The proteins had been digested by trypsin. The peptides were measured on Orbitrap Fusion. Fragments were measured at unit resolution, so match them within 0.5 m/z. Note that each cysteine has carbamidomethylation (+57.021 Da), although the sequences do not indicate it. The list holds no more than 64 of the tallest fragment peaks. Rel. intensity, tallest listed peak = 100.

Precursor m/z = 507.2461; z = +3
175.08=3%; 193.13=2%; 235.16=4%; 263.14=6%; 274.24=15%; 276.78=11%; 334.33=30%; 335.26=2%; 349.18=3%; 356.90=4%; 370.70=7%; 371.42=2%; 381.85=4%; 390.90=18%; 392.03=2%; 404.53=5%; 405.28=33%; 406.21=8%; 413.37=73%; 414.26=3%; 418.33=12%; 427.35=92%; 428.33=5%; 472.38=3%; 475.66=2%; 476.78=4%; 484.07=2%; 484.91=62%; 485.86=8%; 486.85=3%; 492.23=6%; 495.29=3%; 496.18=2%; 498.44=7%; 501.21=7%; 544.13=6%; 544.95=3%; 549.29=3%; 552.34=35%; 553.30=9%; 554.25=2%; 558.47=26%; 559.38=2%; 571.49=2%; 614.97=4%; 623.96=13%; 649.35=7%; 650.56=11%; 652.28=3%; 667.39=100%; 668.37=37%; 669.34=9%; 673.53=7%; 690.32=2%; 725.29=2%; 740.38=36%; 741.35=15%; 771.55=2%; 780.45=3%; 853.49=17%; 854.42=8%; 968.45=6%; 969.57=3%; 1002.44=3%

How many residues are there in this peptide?
Length: 12 residues.

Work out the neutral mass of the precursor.
(m/z − 1.00728) × 3 = 1518.716 Da.

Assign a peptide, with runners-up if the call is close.
GYKEDFIDFMVR
Certainty: 99%
Other candidates: n/a

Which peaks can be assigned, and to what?
a2 193.13
y2 274.24
y4(2+) 276.78
y5(2+) 334.33
b3 349.18
b6(2+) 370.70
y6(2+) 390.90
y3 405.28
y3 isotope 406.21
b7-H2O(2+) 418.33
b7(2+) 427.35
b8(2+) 484.91
y4 552.34
y4 isotope 553.30
b9(2+) 558.47
b10(2+) 623.96
y5-H2O 649.35
y10(2+) 650.56
y5 667.39
y5 isotope 668.37
b11(2+) 673.53
b6 740.38
b6 isotope 741.35
y6 780.45
b7 853.49
b7 isotope 854.42
b8 968.45
b8 isotope 969.57

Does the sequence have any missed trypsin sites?
The peptide has 1, after K3.

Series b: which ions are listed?
b3, b6, b7, b8, b9, b10 and b11.